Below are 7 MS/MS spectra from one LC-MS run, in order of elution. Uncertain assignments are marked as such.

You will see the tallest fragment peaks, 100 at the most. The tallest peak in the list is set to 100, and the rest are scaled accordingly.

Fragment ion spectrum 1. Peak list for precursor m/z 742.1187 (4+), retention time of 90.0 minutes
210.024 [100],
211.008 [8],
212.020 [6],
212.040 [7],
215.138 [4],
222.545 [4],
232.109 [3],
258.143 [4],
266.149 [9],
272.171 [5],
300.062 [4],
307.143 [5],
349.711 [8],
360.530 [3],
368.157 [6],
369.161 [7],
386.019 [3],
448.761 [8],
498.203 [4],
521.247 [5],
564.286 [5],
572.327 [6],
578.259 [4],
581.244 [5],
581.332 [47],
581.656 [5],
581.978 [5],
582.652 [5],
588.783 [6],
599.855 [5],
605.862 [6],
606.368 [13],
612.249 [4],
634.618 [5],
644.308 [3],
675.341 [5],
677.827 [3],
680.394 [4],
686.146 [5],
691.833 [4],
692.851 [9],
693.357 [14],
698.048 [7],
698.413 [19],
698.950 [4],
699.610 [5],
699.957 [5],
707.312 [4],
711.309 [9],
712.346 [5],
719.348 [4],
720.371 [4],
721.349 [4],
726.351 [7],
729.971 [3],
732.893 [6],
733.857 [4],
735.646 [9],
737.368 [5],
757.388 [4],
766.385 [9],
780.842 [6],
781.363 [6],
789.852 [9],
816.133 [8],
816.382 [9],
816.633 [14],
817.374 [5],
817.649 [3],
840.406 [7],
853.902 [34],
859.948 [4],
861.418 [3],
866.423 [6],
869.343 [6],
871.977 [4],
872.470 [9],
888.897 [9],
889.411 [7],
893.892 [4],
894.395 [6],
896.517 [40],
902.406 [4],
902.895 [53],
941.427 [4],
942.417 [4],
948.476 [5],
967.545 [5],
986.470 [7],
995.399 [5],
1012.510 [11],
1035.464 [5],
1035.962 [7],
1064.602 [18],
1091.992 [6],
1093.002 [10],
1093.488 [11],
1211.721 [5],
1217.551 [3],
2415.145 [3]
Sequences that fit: {"SATRPS[+79.9663]PSPERSSTGPEPPAPTPLLAER": 0.40, "SATRPSPS[+79.9663]PERSSTGPEPPAPTPLLAER": 0.25, "S[+79.9663]ATRPSPSPERSSTGPEPPAPTPLLAER": 0.10}
The doubt is over which residue is modified.
Peaks accounted for, assuming the first: 266.149 [PPA internal]; 349.711 [y6(2+)]; 448.761 [y8(2+)]; 572.327 [y11-18(2+)]; 581.332 [y11(2+)]; 634.618 [b18(3+)]; 698.413 [y6]; 712.346 [b14-98(2+)]; 766.385 [b8-98]; 780.842 [b15-18(2+)]; 789.852 [b15(2+)]; 853.902 [b17-98(2+)]; 893.892 [b17-18(2+)]; 894.395 [b17-18(2+)+i]; 896.517 [y8]; 902.895 [b17(2+)]; 942.417 [b18-18(2+)]; 967.545 [y9]; 986.470 [b20-98(2+)]; 1035.464 [b20(2+)]; 1035.962 [b20(2+)+i]; 1064.602 [y10]

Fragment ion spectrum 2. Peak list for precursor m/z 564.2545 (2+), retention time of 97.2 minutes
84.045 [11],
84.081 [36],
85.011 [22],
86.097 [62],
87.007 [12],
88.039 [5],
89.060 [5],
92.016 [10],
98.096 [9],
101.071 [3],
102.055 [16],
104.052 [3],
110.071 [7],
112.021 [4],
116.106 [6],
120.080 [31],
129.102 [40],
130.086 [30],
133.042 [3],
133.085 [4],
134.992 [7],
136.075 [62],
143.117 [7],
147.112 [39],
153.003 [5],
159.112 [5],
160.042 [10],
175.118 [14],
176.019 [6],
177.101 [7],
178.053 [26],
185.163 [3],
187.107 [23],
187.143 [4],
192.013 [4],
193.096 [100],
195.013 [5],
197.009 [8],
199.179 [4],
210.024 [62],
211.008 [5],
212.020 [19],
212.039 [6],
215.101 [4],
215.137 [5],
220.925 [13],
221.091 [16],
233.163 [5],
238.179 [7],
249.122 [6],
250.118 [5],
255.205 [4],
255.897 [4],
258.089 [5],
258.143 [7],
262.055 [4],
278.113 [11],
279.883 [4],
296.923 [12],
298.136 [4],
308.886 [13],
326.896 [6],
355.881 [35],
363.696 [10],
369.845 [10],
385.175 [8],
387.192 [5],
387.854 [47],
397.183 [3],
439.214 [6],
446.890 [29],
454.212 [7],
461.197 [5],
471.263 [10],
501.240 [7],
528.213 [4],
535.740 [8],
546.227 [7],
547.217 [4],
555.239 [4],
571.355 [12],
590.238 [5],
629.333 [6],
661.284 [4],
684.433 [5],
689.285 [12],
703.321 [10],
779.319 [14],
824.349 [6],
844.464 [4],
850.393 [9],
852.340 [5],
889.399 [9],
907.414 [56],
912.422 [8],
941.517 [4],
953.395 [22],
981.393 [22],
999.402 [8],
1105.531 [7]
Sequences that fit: {"GYGFIEYEK + a sodium ion in place of a proton (+21.982 Da) (site open)": 0.90}
Peaks accounted for: 84.045 [immonium E-18]; 84.081 [immonium K-17]; 86.097 [immonium L/I]; 102.055 [immonium E]; 120.080 [immonium F]; 129.102 [y1-18]; 130.086 [y1-17]; 136.075 [immonium Y]; 147.112 [y1]; 193.096 [a2]; 221.091 [b2]; 250.118 [a3]; 258.143 [y2-18]; 278.113 [b3]; 439.214 [y3]; 454.212 [y7(2+)]; 535.740 [y8(2+)]; 555.239 [parent-18(2+)]; 590.238 [y4]; 689.285 [b6]; 703.321 [y5]; 824.349 [a7]; 850.393 [y6]; 852.340 [b7]; 889.399 [y7-18]; 907.414 [y7]; 953.395 [a8]; 981.393 [b8]

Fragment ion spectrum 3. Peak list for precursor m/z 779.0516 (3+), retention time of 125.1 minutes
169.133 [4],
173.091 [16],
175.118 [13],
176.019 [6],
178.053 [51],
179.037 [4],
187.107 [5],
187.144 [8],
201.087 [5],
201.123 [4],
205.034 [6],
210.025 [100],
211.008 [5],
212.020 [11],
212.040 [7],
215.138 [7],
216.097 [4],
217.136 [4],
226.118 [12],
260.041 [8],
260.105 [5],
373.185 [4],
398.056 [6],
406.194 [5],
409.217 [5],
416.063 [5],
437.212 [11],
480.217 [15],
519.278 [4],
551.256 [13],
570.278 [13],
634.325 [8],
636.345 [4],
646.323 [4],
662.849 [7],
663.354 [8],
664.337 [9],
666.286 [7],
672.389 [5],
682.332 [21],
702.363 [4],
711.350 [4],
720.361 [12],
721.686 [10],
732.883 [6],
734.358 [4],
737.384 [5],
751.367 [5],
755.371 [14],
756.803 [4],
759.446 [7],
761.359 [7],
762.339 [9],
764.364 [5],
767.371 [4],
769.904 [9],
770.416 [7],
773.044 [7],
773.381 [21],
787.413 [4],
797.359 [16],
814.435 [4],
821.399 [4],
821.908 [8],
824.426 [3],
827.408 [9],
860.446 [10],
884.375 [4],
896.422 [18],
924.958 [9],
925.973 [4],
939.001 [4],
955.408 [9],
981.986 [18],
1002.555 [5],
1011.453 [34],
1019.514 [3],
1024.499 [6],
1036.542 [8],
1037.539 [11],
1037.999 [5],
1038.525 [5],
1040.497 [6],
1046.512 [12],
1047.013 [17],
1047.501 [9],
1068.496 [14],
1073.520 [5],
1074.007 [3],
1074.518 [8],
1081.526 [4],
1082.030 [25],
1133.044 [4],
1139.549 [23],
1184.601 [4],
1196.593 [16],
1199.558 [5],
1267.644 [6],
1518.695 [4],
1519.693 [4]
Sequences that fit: {"ATAENEFVALKKDVDC[+57.0215]AYLR + a sodium ion in place of a proton (+21.982 Da) (site open)": 0.90}
Peaks accounted for: 173.091 [b2]; 175.118 [y1]; 226.118 [b3-18]; 570.278 [y9(2+)]; 634.325 [y10(2+)]; 662.849 [b12(2+)]; 663.354 [b12(2+)+i]; 682.332 [y5]; 711.350 [b13-18(2+)]; 720.361 [b13(2+)]; 721.686 [y18(3+)]; 755.371 [y19(3+)]; 773.044 [parent-18(3+)]; 773.381 [parent-17(3+)]; 797.359 [y6]; 827.408 [b15(2+)]; 884.375 [b8]; 896.422 [y7]; 924.958 [y15(2+)]; 955.408 [b9]; 981.986 [y16(2+)]; 1011.453 [y8]; 1037.999 [y17-17(2+)]; 1040.497 [a10]; 1046.512 [y17(2+)]; 1047.013 [y17(2+)+i]; 1068.496 [b10]; 1073.520 [y18-17(2+)]; 1082.030 [y18(2+)]; 1139.549 [y9]; 1196.593 [b11]; 1267.644 [y10]

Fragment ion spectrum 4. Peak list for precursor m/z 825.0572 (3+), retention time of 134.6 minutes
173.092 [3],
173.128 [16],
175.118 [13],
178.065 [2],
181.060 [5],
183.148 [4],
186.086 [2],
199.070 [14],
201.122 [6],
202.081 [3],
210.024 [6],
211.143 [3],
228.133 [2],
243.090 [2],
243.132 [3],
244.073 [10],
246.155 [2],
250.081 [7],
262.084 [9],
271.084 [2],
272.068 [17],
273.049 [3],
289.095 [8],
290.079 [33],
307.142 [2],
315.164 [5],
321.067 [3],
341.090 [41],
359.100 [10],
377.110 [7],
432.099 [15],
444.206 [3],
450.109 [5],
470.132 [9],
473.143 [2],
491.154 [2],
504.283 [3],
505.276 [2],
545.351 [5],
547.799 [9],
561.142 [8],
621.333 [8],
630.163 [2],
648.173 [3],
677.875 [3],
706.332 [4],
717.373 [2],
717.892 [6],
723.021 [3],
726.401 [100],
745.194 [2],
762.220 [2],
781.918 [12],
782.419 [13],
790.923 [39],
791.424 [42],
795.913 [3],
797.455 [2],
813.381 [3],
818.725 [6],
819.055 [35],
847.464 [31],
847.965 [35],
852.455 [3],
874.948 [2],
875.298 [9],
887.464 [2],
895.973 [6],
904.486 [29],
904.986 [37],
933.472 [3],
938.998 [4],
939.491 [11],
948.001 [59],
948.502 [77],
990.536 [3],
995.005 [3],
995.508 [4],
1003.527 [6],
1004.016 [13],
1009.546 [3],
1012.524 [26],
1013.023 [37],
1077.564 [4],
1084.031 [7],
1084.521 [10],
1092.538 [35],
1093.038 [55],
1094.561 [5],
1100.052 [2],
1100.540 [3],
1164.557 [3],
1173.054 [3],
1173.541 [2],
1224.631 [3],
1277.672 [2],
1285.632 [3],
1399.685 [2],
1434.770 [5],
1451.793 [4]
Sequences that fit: {"Q[+0.9840]C[+57.0215]C[+57.0215]ESNLEPLFSGYIETLRR": 0.98}
Intensity explained: 80%; Residues whose order the peaks leave open: Q1-C2, G13-E16, T17-R19
Peaks accounted for: 175.118 [y1]; 183.148 [PL-28 internal]; 202.081 [SN internal]; 211.143 [PL internal]; 228.133 [NL internal]; 243.132 [LE internal]; 262.084 [a2]; 272.068 [b2-18]; 290.079 [b2]; 315.164 [SNL internal]; 321.067 [C[+57.0215]C[+57.0215] internal]; 359.100 [C[+57.0215]ES-18 internal]; 377.110 [C[+57.0215]ES internal]; 432.099 [b3-18]; 444.206 [ESNL internal]; 450.109 [b3]; 491.154 [C[+57.0215]ESN internal]; 504.283 [y8(2+)]; 545.351 [y4]; 547.799 [y9(2+)]; 561.142 [b4-18]; 621.333 [y10(2+)]; 648.173 [b5-18]; 677.875 [y11(2+)]; 717.892 [y12-17(2+)]; 726.401 [y12(2+)]; 762.220 [b6-18]; 781.918 [y13-18(2+)]; 782.419 [y13-18(2+)+i]; 790.923 [y13(2+)]; 791.424 [y13(2+)+i]; 819.055 [parent-18(3+)]; 847.464 [y14(2+)]; 847.965 [y14(2+)+i]; 875.298 [b7-18]; 895.973 [y15-17(2+)]; 904.486 [y15(2+)]; 904.986 [y15(2+)+i]; 938.998 [y16-18(2+)]; 939.491 [y16-17(2+)]; 948.001 [y16(2+)]; 948.502 [y16(2+)+i]; 990.536 [y8-17]; 1004.016 [y17-17(2+)]; 1012.524 [y17(2+)]; 1013.023 [y17(2+)+i]; 1077.564 [y9-17]; 1084.031 [y18-17(2+)]; 1092.538 [y18(2+)]; 1093.038 [y18(2+)+i]; 1224.631 [y10-17]; 1434.770 [y12-17]; 1451.793 [y12]

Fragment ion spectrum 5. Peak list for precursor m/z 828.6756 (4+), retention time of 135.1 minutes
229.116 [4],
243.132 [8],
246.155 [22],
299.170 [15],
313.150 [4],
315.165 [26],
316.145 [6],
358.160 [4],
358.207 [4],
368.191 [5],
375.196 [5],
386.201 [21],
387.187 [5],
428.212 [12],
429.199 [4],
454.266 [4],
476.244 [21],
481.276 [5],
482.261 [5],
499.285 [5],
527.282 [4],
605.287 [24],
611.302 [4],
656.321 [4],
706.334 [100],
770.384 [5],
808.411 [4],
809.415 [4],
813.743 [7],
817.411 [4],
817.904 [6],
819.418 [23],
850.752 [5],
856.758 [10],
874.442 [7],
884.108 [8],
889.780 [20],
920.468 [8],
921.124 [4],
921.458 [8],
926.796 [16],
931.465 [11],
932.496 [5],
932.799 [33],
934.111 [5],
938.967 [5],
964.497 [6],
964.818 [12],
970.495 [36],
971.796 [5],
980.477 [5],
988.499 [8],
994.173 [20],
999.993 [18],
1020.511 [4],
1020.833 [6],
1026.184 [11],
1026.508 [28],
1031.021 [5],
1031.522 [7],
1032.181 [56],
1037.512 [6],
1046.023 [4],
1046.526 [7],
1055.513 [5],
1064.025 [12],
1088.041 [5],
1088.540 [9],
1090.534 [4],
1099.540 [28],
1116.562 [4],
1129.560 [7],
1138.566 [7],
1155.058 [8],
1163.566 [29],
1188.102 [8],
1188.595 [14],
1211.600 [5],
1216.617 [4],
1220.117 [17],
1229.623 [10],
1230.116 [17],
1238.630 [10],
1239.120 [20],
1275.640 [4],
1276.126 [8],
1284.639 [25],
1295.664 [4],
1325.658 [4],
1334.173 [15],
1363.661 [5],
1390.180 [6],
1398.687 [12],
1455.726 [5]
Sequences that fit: {"TVNALEIELQAQHELRNSLENTLTESEAR via the M+3 peak": 0.90}
Intensity explained: 30%; Organism: Mus musculus; Residues whose order the peaks leave open: T1-N3, E6-I7, E14-S26, A28-R29
Peaks accounted for: 246.155 [y2]; 299.170 [NAL internal]; 315.165 [b3]; 358.207 [a4]; 368.191 [b4-18]; 375.196 [y3]; 386.201 [b4]; 428.212 [NALE internal]; 481.276 [b5-18]; 482.261 [b5-17]; 499.285 [b5]; 611.302 [b6-17]; 813.743 [y21(3+)]; 856.758 [y22(3+)]; 931.465 [y16(2+)]; 999.993 [y17(2+)]; 1055.513 [y18-17(2+)]; 1064.025 [y18(2+)]; 1090.534 [y19-18(2+)]; 1099.540 [y19(2+)]; 1155.058 [y20-17(2+)]; 1163.566 [y20(2+)]; 1211.600 [y21-17(2+)]; 1220.117 [y21(2+)]; 1275.640 [y22-18(2+)]; 1276.126 [y22-17(2+)]; 1284.639 [y22(2+)]

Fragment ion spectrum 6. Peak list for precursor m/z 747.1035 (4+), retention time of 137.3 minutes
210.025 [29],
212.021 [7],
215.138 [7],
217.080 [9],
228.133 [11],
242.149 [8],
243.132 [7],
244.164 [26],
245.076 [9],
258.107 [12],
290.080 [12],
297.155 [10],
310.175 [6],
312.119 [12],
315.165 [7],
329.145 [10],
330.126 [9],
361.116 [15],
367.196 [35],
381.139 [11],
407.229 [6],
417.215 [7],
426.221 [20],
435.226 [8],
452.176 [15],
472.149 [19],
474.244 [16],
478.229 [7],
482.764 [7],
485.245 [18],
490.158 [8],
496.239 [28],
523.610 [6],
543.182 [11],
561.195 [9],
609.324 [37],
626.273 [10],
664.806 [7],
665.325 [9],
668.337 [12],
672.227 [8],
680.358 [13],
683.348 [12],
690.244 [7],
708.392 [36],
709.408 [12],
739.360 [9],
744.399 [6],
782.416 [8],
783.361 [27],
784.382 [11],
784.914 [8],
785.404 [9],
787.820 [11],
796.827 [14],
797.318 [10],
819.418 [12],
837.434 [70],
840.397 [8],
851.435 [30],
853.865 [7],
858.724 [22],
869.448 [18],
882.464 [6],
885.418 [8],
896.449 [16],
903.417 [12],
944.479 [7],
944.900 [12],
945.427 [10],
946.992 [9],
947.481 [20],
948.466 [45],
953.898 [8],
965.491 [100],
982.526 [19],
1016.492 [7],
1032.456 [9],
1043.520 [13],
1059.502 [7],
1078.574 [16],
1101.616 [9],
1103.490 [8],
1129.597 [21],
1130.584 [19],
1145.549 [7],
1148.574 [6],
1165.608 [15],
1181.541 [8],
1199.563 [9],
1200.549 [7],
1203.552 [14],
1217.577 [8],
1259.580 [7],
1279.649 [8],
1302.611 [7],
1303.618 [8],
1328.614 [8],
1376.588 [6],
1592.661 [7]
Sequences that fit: {"EAEC[+57.0215]AEADSGRLSSELNSLQEVLEGYK via the M+1 peak": 0.99}
Intensity explained: 50%; Residues whose order the peaks leave open: E1-E3, A7-E15, Y26-K27
Peaks accounted for: 215.138 [EL-28 internal]; 217.080 [SE internal]; 228.133 [LN internal]; 242.149 [LQ internal]; 243.132 [EL internal]; 258.107 [QE internal]; 290.080 [EC[+57.0215] internal]; 297.155 [LNS-18 internal]; 310.175 [y2]; 312.119 [b3-18]; 315.165 [LNS internal]; 330.126 [b3]; 361.116 [AEC[+57.0215] internal]; 367.196 [y3]; 472.149 [b4-18]; 474.244 [y8-18(2+)]; 478.229 [y4-18]; 490.158 [b4]; 496.239 [y4]; 543.182 [b5-18]; 561.195 [b5]; 609.324 [y5]; 672.227 [b6-18]; 690.244 [b6]; 708.392 [y6]; 787.820 [b15-18(2+)]; 796.827 [b15(2+)]; 819.418 [y7-18]; 837.434 [y7]; 896.449 [y16-17(2+)]; 944.900 [b18-18(2+)]; 947.481 [y8-18]; 948.466 [y8-17]; 953.898 [b18(2+)]; 965.491 [y8]; 1078.574 [y9]; 1148.574 [y10-17]; 1165.608 [y10]; 1279.649 [y11]

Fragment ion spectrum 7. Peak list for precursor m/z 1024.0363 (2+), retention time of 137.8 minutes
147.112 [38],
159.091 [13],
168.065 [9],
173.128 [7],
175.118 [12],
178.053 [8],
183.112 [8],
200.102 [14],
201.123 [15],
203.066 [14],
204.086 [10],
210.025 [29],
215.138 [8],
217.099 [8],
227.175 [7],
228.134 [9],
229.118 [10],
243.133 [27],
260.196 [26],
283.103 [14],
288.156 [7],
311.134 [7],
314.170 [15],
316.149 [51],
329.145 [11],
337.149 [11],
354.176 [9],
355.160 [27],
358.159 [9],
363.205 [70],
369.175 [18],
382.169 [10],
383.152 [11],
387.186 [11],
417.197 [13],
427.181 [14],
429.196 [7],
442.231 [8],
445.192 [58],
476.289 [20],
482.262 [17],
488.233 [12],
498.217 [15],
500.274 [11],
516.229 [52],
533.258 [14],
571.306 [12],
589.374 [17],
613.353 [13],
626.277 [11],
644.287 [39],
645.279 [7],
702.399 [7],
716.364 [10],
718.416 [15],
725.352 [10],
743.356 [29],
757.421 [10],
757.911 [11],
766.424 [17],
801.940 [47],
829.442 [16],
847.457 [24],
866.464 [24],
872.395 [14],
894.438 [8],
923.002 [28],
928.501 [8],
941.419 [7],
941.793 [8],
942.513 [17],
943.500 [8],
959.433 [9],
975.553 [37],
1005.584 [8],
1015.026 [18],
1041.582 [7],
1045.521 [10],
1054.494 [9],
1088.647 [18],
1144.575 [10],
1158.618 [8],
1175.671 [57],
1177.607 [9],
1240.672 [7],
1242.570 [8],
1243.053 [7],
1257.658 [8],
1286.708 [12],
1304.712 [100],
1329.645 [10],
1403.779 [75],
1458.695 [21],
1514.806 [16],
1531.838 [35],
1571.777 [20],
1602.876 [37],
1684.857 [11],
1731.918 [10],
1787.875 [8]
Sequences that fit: {"SDLEAQVESLKEELLCLK": 0.50, "SDLEAQVESLKEELICLK": 0.50}
The I/L forms fit the peaks equally well.
Peaks accounted for, assuming the first: 147.112 [y1]; 173.128 [SL-28 internal]; 183.112 [SL-18 internal]; 200.102 [AQ internal]; 201.123 [SL internal]; 203.066 [b2]; 215.138 [LE-28 internal]; 217.099 [LC internal]; 227.175 [LL internal]; 228.134 [QV internal]; 229.118 [DL internal]; 243.133 [LE internal]; 260.196 [y2]; 288.156 [a3]; 311.134 [EAQ-18 internal]; 314.170 [LEA internal]; 316.149 [b3]; 329.145 [EAQ internal]; 358.159 [DLE internal]; 363.205 [y3]; 369.175 [KEE-18 internal]; 387.186 [KEE internal]; 417.197 [a4]; 427.181 [b4-18]; 429.196 [DLEA internal]; 442.231 [LEAQ internal]; 445.192 [b4]; 476.289 [y4]; 488.233 [a5]; 498.217 [b5-18]; 500.274 [LKEE internal]; 516.229 [b5]; 589.374 [y5]; 626.277 [b6-18]; 644.287 [b6]; 702.399 [y12(2+)]; 718.416 [y6]; 725.352 [b7-18]; 743.356 [b7]; 757.421 [y13-18(2+)]; 757.911 [y13-17(2+)]; 766.424 [y13(2+)]; 801.940 [y14(2+)]; 829.442 [y7-18]; 847.457 [y7]; 866.464 [y15(2+)]; 872.395 [b8]; 894.438 [b16(2+)]; 923.002 [y16(2+)]; 941.419 [b9-18]; 959.433 [b9]; 975.553 [y8]; 1015.026 [parent-18(2+)]; 1088.647 [y9]; 1175.671 [y10]; 1286.708 [y11-18]; 1304.712 [y11]; 1329.645 [b12]; 1403.779 [y12]; 1458.695 [b13]; 1514.806 [y13-17]; 1531.838 [y13]; 1571.777 [b14]; 1602.876 [y14]; 1684.857 [b15]; 1731.918 [y15]; 1787.875 [b16]

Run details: Organisms in this study: Homo sapiens and Mus musculus. For digestion, trypsin was used. Run on Q Exactive.